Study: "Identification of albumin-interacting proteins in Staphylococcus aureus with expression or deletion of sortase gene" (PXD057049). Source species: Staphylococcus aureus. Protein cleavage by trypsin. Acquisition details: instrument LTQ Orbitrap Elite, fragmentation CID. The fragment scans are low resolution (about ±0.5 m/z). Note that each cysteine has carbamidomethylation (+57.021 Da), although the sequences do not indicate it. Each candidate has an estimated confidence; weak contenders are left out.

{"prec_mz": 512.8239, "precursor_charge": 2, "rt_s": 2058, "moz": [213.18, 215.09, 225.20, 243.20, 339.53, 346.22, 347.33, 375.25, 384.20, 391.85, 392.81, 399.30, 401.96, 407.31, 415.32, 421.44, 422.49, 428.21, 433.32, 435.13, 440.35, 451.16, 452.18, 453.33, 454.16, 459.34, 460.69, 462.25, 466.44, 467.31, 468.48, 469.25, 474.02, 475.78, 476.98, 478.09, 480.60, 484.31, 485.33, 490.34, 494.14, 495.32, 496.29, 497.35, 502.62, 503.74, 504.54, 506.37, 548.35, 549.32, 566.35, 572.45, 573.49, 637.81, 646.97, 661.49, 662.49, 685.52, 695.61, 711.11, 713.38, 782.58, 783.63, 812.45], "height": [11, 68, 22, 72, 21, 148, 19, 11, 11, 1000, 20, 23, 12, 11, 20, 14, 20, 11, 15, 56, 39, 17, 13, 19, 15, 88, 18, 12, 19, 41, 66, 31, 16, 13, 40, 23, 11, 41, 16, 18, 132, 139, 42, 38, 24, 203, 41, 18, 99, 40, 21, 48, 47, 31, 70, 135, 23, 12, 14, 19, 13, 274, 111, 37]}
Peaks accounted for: {"y3+": 346.22, "y4+": 459.34, "y5+": 572.45, "y7+": 782.58, "y7++": 391.85, "b2+": 243.20, "b5+": 566.35, "b2-H2O+": 225.20, "b5-H2O+": 548.35, "b6-H2O+": 661.49, "precursor-H2O++": 503.74, "b5-H2O+ isotope": 549.32, "b6-H2O+ isotope": 662.49, "y7+ isotope": 783.63}
Match: EIPILIQAK
How sure: near certain
Monoisotopic mass: 1023.6328 Da | Matched intensity: 61% | Bonds covered: 4 of 8 | Protein match: Valine--tRNA ligase (valS, Q931Q1) | Protein positions: 747-755 | Protein's organism: Staphylococcus aureus | Observed mass: 1023.633 Da | Stretches of unproven order: E1-I2, P3-I4, Q7-K9